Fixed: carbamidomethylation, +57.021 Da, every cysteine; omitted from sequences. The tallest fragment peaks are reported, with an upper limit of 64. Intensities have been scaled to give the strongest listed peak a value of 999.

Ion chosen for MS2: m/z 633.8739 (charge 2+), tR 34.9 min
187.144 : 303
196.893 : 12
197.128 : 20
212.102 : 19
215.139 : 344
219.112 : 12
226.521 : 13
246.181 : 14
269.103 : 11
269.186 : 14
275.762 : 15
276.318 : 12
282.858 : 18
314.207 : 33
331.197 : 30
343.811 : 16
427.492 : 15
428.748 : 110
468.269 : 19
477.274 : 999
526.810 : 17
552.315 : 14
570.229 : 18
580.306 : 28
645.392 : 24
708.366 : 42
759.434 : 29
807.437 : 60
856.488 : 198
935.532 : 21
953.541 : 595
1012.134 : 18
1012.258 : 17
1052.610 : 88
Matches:
1. TIVPPNSALQVK 99%
Modified residues: none
Calculated mass: 1265.7343 Da
Mass error: -0.9 ppm
Backbone bonds with an ion: 6 of 11
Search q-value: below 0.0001
From protein: Endoplasmic reticulum lectin (CTHT_0000800, G0RYW4)
Protein positions: 233-244
Precursor neutral mass: 1265.733 Da
Assignments: 187.144: a2, 197.128: b2-18, 212.102: internal PN, 215.139: b2, 246.181: y2, 314.207: b3, 428.748: y8^2+, 468.269: y9-18^2+, 477.274: y9^2+, 526.810: y10^2+, 580.306: internal PPNSAL, 645.392: y6, 759.434: y7, 856.488: y8, 935.532: y9-18, 953.541: y9, 1052.610: y10

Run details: The specimen is from Thermochaetoides thermophila. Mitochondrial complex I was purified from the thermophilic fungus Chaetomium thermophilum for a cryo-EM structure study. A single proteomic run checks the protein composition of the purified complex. Recorded for this sample: material: purified mitochondrial complex I. The sample was digested using trypsin. Instrument: Orbitrap Fusion Lumos; fragmentation: HCD.